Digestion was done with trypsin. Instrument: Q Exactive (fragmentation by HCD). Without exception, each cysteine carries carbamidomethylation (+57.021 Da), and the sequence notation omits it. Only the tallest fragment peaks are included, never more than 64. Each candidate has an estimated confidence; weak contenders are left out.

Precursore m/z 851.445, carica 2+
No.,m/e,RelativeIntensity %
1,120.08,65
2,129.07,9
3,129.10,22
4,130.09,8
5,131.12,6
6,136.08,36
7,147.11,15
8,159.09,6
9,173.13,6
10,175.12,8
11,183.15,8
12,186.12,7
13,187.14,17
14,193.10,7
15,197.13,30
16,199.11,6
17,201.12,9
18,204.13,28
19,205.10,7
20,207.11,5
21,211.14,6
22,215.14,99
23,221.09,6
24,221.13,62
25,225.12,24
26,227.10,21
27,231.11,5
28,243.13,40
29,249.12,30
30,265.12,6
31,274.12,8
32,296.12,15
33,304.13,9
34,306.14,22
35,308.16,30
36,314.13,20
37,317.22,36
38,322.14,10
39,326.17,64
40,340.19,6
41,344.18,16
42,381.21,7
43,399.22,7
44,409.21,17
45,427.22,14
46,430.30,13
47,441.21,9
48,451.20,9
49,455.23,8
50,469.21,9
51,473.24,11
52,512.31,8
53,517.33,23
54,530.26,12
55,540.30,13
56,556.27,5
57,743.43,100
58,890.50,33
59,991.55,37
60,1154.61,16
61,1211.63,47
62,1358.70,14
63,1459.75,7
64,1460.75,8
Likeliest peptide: EITFGYTFPESILGK, 50%; else EITFGYTFPESLLGK, 50%
The I/L forms fit the peaks equally well.
Fragment assignments (best match): 120.08 -> F immonium | 129.10 -> y1-H2O | 130.09 -> y1-NH3 | 136.08 -> Y immonium | 147.11 -> y1 | 173.13 -> int. SI-CO | 186.12 -> y2-H2O | 193.10 -> int. GY-CO | 199.11 -> int. PE-CO | 201.12 -> int. SI | 204.13 -> y2 | 205.10 -> int. FG | 215.14 -> a2 | 221.09 -> int. GY | 221.13 -> int. TF-CO | 225.12 -> b2-H2O | 227.10 -> int. PE | 231.11 -> int. TF-H2O | 243.13 -> b2 | 249.12 -> int. TF | 265.12 -> int. YT | 296.12 -> int. PES-H2O | 304.13 -> int. GYT-H2O | 306.14 -> int. TFG | 314.13 -> int. PES | 317.22 -> y3 | 322.14 -> int. GYT | 326.17 -> b3-H2O | 344.18 -> b3 | 427.22 -> int. PESI | 430.30 -> y4 | 469.21 -> int. TFGY | 473.24 -> b4-H2O | 517.33 -> y5 | 530.26 -> b5-H2O | 540.30 -> int. PESIL | 743.43 -> y7 | 890.50 -> y8 | 991.55 -> y9 | 1154.61 -> y10 | 1211.63 -> y11 | 1358.70 -> y12 | 1459.75 -> y13 | 1460.75 -> y13 isotope